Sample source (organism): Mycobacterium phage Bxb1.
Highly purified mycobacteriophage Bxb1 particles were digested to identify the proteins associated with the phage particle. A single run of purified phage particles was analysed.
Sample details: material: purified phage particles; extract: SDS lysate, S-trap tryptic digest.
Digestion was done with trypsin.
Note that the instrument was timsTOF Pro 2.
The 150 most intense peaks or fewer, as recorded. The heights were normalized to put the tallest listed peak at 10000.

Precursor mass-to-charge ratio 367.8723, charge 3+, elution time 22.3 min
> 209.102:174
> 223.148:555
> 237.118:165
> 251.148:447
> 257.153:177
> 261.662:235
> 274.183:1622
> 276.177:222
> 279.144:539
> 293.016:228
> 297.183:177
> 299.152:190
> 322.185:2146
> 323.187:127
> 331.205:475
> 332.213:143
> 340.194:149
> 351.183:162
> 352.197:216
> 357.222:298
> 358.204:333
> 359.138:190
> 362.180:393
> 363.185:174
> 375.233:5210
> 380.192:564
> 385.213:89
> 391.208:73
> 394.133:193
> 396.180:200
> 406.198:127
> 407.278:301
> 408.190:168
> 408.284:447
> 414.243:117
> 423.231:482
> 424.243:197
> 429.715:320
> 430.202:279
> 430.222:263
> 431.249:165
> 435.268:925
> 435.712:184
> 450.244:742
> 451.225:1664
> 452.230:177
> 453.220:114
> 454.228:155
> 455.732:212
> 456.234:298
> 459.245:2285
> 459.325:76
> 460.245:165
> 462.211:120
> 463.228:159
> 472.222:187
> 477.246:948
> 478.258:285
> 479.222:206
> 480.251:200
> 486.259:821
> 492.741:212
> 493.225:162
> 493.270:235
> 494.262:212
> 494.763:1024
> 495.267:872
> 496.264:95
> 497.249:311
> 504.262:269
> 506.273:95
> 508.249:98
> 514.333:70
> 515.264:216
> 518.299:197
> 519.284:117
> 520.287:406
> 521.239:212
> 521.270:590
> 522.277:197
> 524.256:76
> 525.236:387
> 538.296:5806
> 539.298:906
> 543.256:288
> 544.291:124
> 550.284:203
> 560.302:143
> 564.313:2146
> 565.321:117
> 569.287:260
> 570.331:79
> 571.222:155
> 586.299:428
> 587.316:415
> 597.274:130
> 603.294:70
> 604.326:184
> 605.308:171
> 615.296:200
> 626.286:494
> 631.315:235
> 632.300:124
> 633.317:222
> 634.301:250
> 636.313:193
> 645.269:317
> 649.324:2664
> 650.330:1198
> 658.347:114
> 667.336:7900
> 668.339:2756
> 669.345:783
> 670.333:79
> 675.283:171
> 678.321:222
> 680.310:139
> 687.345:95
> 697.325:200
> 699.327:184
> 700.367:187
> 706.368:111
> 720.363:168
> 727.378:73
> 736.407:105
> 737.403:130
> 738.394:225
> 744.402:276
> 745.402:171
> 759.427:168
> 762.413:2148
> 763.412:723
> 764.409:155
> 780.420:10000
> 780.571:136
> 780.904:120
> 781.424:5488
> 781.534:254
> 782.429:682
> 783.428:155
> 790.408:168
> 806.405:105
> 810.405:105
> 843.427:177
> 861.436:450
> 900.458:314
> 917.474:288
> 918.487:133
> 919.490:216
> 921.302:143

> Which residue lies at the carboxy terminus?
Arginine (R)

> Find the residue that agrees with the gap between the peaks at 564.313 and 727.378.
The step is 163.065; tyrosine (Y) has residue mass 163.063 and matches it.

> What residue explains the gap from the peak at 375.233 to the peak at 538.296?
The gap comes to 163.063. The residue that fits is tyrosine (Y), residue mass 163.063.

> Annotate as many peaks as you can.
  780.420 y6
  667.336 y5
  538.296 y4
  781.424 y6 M+1
  375.233 y3
  668.339 y5 M+1
  649.324 y5-H2O
  459.245 y7(2+)
  762.413 y6-H2O
  322.185 b3
  564.313 b5
  451.225 int AHLE
  274.183 y2
  650.330 y5-H2O M+1
  494.763 y8(2+)
  435.268 b4
  539.298 y4 M+1
  495.267 y8(2+) M+1
  669.345 y5 M+2
  450.244 y7-H2O(2+)
  763.412 y6-H2O M+1
  782.429 y6 M+2
  521.270 y4-NH3
  380.192 int HLE
  251.148 int HL
  520.287 y4-H2O
  362.180 int HLE-H2O
  358.204 y3-NH3
  900.458 y7-NH3
  357.222 y3-H2O
  543.256 int HLEY
  917.474 y7
  522.277 y4-NH3 M+1
  452.230 int AHLE M+1
  209.102 int AH
  363.185 int HLE-H2O M+1
  493.225 int EYTV
  764.409 y6-H2O M+2
  783.428 y6 M+3
  323.187 b3 M+1
  406.198 int LEY
  565.321 b5 M+1
  810.405 b7-H2O
  727.378 b6

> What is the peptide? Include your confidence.
IAHLEYTVR
Confidence: firm, 99%

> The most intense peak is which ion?
m/z 780.420 = y6; the last 6 residues (LEYTVR), charge 1+.